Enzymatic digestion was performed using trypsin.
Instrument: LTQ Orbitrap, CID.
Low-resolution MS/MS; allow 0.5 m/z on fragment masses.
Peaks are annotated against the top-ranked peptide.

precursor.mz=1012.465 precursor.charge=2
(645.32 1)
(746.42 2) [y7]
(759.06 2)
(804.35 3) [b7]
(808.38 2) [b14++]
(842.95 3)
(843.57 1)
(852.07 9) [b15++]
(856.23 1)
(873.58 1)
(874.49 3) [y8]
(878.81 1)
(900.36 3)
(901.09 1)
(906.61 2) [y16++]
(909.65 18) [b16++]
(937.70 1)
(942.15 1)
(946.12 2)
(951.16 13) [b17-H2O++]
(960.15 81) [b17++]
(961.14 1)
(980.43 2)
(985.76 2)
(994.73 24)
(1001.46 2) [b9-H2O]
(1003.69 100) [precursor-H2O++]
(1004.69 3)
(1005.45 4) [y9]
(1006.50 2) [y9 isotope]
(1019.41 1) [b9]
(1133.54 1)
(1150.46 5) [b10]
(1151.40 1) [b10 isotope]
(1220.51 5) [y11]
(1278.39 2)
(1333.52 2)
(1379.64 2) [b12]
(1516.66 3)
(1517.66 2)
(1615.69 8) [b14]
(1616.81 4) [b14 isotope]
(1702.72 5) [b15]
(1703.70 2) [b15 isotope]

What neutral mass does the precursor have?
2022.915 Da. Working: subtract the proton mass 1.00728 from the m/z, then multiply by 2.

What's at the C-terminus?
That is serine (S).

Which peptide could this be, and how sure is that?
VLYDAELSQMQTHVSDTS, almost certain

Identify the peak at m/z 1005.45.
m/z 1005.45: y9, the last 9 residues (MQTHVSDTS), charge 1+.

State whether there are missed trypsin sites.
No missed cleavages.

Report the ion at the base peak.
The ion precursor-H2O++ accounts for m/z 1003.69: the whole peptide after loss of water.